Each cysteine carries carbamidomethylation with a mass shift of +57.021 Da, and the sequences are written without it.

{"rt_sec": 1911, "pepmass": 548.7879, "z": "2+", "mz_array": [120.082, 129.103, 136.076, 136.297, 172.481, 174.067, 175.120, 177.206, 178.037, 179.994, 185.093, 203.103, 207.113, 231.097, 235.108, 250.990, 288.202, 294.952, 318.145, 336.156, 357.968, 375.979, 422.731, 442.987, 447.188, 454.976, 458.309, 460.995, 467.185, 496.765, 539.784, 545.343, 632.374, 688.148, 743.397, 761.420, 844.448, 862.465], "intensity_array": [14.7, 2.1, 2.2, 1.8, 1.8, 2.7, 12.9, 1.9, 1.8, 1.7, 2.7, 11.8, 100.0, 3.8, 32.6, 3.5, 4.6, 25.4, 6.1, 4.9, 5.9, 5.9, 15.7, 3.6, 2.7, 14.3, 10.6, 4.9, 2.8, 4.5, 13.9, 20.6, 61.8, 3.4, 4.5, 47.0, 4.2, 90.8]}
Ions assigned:
mz,ion
175.120,y1 +R
288.202,y2 +I
458.309,y4 +GL
545.343,y5 +S
632.374,y6 +S
761.420,y7 +Q[Deamidated]
862.465,y8 +T
235.108,b2 +SF
336.156,b3 +T
844.448,y8-H2O
422.731,y8-H2O²⁺
318.145,b3-H2O
447.188,b4-H2O
207.113,a2
539.784,parent-H2O²⁺
203.103,internal TQ[Deamidated]-CO
231.097,internal TQ[Deamidated]
120.082,immonium F
Candidate: SFTQ[Deamidated]SSGLIR (near certain)
Chemical formula: C47H77N13O17
Protein match: Zinc finger and SCAN domain-containing protein 9 (ZSCAN9, O15535)
Protein positions: 262-271
Species: Homo sapiens
Precursor neutral mass: 1095.561 Da

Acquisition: Species of origin: Homo sapiens. The peptides come from proteins digested with trypsin. Fragmentation | HCD.